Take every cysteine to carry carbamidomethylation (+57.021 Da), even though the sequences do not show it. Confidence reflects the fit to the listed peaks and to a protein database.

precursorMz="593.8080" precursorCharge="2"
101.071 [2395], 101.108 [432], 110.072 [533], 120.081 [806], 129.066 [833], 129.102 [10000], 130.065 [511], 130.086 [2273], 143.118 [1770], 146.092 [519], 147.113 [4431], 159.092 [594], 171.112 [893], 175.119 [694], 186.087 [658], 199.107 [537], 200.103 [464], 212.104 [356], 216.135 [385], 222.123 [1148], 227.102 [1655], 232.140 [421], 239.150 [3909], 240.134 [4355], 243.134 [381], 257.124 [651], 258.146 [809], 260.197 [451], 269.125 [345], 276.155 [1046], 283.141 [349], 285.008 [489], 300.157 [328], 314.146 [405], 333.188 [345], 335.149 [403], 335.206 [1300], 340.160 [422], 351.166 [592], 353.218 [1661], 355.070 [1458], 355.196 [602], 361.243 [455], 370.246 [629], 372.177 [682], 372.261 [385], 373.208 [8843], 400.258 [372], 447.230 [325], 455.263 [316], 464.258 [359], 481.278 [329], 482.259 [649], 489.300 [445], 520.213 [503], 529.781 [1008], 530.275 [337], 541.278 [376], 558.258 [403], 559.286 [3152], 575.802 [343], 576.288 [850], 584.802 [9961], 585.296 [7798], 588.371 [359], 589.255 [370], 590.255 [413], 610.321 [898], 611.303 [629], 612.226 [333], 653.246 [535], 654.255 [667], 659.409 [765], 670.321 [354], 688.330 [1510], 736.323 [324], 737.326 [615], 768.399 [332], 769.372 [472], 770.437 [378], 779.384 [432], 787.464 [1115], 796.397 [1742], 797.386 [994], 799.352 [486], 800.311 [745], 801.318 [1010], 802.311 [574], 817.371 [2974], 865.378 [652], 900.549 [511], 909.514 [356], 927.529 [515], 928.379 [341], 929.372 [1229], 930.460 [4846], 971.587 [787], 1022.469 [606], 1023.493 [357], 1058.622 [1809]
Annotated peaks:
147.113,y1
276.155,y2
373.208,y3
559.286,y4
688.330,y5
817.371,y6
930.460,y7
529.781,y8^2
370.246,b3
129.102,y1-H2O
130.086,y1-NH3
258.146,y2-H2O
355.196,y3-H2O
541.278,y4-H2O
670.321,y5-H2O
239.150,b2-H2O
240.134,b2-NH3
353.218,b3-NH3
481.278,b4-H2O
482.259,b4-NH3
610.321,b5-H2O
611.303,b5-NH3
796.397,b6-H2O
797.386,b6-NH3
447.230,b7-H2O^2
101.071,a1
584.802,precursor-H2O^2
585.296,precursor-NH3^2
199.107,int(PE-CO)
227.102,int(PE)
243.134,int(LE)
372.177,int(LEE)
558.258,int(LEEW)
101.108,imm(K)
159.092,imm(W)
Best match: QKLEEWPEK
Conf.: 99%
PTMs: none | Calculated mass: 1185.6030 Da | Explained intensity: 68% | Cleavages seen: 8 of 8 | Protein: Enoyl reductase (ER) domain-containing protein (AXG93_4620s1650, A0A176VX20) | Location: 298-306 | Precursor neutral mass: 1185.601 Da | Residues the ladder does not order: none
Further peaks fit a co-eluting peptide: KSAIQAVQTIK/2 at m/z 593.86, with b2 216.135, y2 260.197, y3 361.243, b4 400.258, y4 489.300, y5 588.371, y6 659.409, y7 787.464, y8 900.549, b9 927.529, y9 971.587, y10 1058.622

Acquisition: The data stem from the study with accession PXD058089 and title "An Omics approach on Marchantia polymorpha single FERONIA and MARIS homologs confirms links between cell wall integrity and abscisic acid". Organism of origin: Marchantia polymorpha. Sample details: run type: fraction series; material: thallus with rhizoids; pooled conditions: Tak-1, Tak-2, Mpfer-1, Mpmri-1; extract: strong cation exchange fractionation; fraction: SCX fraction 7. Digested with trypsin. The mass spectrometer used was Q Exactive Plus, with HCD as the fragmentation method.